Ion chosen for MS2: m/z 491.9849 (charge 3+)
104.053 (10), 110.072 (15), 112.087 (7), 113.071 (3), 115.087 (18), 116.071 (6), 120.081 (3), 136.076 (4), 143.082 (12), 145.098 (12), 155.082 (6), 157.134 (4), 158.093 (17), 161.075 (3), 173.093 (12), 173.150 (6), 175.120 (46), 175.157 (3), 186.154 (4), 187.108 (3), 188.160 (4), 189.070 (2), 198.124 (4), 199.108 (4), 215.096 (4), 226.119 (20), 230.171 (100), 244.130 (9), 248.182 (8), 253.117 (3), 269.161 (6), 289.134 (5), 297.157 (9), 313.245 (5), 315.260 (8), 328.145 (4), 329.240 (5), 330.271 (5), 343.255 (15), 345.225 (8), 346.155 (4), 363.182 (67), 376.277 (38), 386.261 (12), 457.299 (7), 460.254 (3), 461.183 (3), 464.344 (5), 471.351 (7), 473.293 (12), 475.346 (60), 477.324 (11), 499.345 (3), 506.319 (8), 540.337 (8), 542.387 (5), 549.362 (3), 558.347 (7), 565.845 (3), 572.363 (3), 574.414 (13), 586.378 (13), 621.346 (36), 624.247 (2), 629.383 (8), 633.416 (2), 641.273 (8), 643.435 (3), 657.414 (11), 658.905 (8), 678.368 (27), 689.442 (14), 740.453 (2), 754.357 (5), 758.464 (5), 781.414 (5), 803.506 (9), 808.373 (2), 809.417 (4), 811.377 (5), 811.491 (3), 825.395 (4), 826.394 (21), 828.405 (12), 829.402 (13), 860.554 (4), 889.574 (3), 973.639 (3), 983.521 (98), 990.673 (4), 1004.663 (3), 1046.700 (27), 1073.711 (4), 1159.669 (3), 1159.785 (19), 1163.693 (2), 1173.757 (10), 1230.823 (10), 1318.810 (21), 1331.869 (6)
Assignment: AATALK[TMT6plex]DVVK[TMT6plex] - 0.99
Modified residues: a TMT 6/10/11-plex tag on K6 and a TMT 6/10/11-plex tag on K10
Molecular formula: C61[13C]8H122N14[15N]2O18
Theoretical neutral mass: 1472.9332 Da
Precursor error: -0.2 ppm
Matched intensity: 35%
Backbone bonds with an ion: 8 of 9
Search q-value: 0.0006
Species: Homo sapiens
Precursor neutral mass: 1472.933 Da
Order not shown by the fragments: none
Peak assignments: {"115.087": "a2", "143.082": "b2", "226.119": "b3-H2O", "230.171": "tag ion", "244.130": "b3", "297.157": "b4-H2O", "345.225": "y4^2+", "376.277": "y1", "475.346": "y2", "542.387": "ALK[TMT6plex] internal", "572.363": "K[TMT6plex]DV internal", "574.414": "y3", "586.378": "LK[TMT6plex]D internal", "643.435": "TALK[TMT6plex] internal", "657.414": "ALK[TMT6plex]D internal", "689.442": "y4", "1046.700": "y5", "1159.785": "y6", "1230.823": "y7", "1331.869": "y8"}

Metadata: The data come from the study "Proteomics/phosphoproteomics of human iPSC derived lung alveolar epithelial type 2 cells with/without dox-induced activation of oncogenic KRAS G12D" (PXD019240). The sample is from Homo sapiens. The digest was prepared with trypsin. MS/MS acquired on Q Exactive HF-X. Where isotope peaks gave a fragment's charge, it was converted to its singly charged m/z.